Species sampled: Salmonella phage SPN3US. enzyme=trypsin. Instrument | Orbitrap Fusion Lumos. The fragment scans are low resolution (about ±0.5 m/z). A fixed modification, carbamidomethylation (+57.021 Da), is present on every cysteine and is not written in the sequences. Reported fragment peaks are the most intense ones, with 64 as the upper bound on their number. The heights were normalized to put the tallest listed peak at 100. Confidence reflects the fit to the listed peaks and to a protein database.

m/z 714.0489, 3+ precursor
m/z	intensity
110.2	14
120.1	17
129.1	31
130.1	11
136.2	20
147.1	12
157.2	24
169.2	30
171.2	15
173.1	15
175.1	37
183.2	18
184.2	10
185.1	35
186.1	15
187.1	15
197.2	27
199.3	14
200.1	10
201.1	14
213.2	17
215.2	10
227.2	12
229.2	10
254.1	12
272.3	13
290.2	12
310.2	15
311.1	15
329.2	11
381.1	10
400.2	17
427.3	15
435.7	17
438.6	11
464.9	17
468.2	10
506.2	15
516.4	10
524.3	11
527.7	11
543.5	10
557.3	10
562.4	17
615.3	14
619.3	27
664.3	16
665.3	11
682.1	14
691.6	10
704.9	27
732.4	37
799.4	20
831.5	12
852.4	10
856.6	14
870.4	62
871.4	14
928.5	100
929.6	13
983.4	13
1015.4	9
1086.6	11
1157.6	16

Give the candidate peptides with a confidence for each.
1. KANIDEQALASAPVIISEDR - 99%

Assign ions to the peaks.
y8+ 928.5, b8+ 870.4, y6+ 732.4, y1+ 175.1, y5+ 619.3, b14++ 704.9, b7+ 799.4, y8++ 464.9, b11-H2O++ 562.4, b7++ 400.2, y11+ 1157.6, y4+ 506.2, b4+ 427.3, y5++ 310.2, b8+ iso1 871.4, y8+ iso1 929.6, y7+ 831.5, y2+ 290.2, y10+ 1086.6, b10++ 527.7, b5-H2O+ 524.3, b8-H2O+ or b17-H2O++ 852.4